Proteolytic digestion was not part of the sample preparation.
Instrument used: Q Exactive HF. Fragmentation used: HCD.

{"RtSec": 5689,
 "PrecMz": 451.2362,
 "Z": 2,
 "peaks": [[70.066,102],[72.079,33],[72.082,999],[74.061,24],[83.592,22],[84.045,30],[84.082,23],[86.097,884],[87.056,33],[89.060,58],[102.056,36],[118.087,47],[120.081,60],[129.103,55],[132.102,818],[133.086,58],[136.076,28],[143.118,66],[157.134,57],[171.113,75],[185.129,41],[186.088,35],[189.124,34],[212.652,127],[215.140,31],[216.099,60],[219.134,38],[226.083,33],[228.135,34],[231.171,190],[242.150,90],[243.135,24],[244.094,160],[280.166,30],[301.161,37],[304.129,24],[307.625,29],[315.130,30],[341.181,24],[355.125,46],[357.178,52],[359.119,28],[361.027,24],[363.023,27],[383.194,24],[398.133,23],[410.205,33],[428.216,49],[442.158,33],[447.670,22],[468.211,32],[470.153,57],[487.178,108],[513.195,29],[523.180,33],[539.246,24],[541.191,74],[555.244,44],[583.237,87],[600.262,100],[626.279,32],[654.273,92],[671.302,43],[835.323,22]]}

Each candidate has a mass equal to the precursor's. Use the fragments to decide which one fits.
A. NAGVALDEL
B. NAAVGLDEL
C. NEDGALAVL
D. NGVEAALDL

Pick C, NEDGALAVL. Count of matched b and y ions: 2 for A, 2 for B, 7 for C and 1 for D.

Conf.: very likely
Explained peaks:
72.082  imm V
84.045  imm E-H2O
86.097  imm L/I
87.056  a1
102.056  imm E
132.102  y1
143.118  AV-CO internal
157.134  AL-CO internal
171.113  AV internal
185.129  AL internal
216.099  a2
226.083  b2-H2O
231.171  y2
242.150  GAL internal
244.094  b2
357.178  DGAL internal
359.119  b3
398.133  b4-H2O
470.153  b5-NH3
487.178  b5
583.237  b6-NH3
600.262  b6
654.273  b7-NH3
671.302  b7